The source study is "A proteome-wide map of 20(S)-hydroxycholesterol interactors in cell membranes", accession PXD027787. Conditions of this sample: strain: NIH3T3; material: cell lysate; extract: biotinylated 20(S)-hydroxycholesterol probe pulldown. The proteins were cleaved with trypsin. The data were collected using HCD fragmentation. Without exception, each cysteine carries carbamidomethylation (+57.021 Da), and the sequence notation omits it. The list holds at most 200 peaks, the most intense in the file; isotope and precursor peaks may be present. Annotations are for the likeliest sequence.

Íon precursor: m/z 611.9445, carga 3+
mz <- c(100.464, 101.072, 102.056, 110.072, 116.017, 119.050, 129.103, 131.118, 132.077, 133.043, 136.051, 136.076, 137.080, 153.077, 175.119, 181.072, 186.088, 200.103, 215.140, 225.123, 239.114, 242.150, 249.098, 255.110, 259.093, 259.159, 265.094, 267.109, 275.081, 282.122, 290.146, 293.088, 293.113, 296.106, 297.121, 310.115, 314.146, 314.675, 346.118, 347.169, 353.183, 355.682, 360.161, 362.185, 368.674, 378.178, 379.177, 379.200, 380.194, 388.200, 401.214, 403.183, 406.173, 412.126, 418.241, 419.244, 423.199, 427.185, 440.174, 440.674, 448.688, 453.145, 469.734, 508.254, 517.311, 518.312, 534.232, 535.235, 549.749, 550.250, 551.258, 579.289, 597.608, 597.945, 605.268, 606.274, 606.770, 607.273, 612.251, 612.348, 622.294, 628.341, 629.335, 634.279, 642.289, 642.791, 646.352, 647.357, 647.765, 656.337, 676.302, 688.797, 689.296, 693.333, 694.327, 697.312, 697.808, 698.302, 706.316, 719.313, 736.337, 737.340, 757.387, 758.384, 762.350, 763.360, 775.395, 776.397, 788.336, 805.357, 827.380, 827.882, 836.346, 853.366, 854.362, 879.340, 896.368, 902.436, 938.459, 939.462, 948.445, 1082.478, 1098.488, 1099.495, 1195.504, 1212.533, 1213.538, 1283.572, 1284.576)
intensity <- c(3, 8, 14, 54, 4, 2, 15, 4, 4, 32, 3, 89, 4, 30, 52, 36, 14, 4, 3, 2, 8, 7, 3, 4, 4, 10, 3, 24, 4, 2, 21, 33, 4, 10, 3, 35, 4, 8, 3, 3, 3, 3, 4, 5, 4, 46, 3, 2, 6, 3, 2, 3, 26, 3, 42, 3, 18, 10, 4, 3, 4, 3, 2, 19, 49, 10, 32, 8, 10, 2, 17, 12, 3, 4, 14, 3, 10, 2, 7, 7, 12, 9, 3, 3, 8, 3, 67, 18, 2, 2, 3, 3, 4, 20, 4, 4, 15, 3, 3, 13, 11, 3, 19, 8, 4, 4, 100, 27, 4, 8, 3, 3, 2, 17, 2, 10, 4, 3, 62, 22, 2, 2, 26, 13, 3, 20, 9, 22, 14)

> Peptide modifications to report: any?
Yes, this peptide carries carbamylation on the N-terminus.

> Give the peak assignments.
m/z 175.12: y_1
m/z 290.15: y_2
m/z 418.24: y_3
m/z 517.31: y_4
m/z 259.16: y_4++
m/z 646.35: y_5
m/z 775.40: y_6
m/z 388.20: y_6++
m/z 938.46: y_7
m/z 469.73: y_7++
m/z 1098.49: y_8
m/z 549.75: y_8++
m/z 1212.53: y_9
m/z 606.77: y_9++
m/z 1283.57: y_10
m/z 642.29: y_10++
m/z 706.32: y_11++
m/z 827.38: y_13++
m/z 181.07: b_1
m/z 310.12: b_2
m/z 423.20: b_3
m/z 551.26: b_4
m/z 622.29: b_5
m/z 736.34: b_6
m/z 368.67: b_6++
m/z 896.37: b_7
m/z 448.69: b_7++
m/z 401.21: y_3-NH3
m/z 628.34: y_5-H2O
m/z 314.68: y_5-H2O++
m/z 757.39: y_6-H2O
m/z 379.20: y_6-H2O++
m/z 1195.50: y_9-NH3
m/z 697.31: y_11-H2O++
m/z 697.81: y_11-NH3++
m/z 534.23: b_4-NH3
m/z 605.27: b_5-NH3
m/z 719.31: b_6-NH3
m/z 360.16: b_6-NH3++
m/z 879.34: b_7-NH3
m/z 440.17: b_7-NH3++
m/z 153.08: a_1
m/z 282.12: a_2
m/z 186.09: AN internal
m/z 200.10: QA internal
m/z 242.15: LQ internal
m/z 259.09: EE internal
m/z 275.08: NC internal
m/z 293.11: YE internal
m/z 314.15: QAN internal
m/z 346.12: ANC internal
m/z 453.15: CYE internal
m/z 101.07: Imm-Q
m/z 102.06: Imm-E
m/z 110.07: Imm-H
m/z 133.04: Imm-C(cam)
m/z 136.08: Imm-Y
m/z 137.08: Imm-Y 13C
m/z 419.24: y_3 13C
m/z 440.67: b_7-NH3++ 13C
m/z 518.31: y_4 13C
m/z 535.24: b_4-NH3 13C
m/z 550.25: y_8++ 13C
m/z 606.27: b_5-NH3 13C
m/z 607.27: y_9++ 13C
m/z 642.79: y_10++ 13C
m/z 647.36: y_5 13C
m/z 737.34: b_6 13C
m/z 758.38: y_6-H2O 13C
m/z 776.40: y_6 13C
m/z 827.88: y_13++ 13C
m/z 939.46: y_7 13C
m/z 1099.50: y_8 13C
m/z 1213.54: y_9 13C
m/z 1284.58: y_10 13C

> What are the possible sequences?
1. (+43.01)-HELQANCYEEVKDR	highly likely

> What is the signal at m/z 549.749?
At m/z 549.749 the ion is y_8++, which denotes the last 8 residues (CYEEVKDR), charge 2+.

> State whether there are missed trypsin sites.
It contains 1, located after K12.

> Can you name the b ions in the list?
b1, b2, b3, b4, b5, b6 and b7.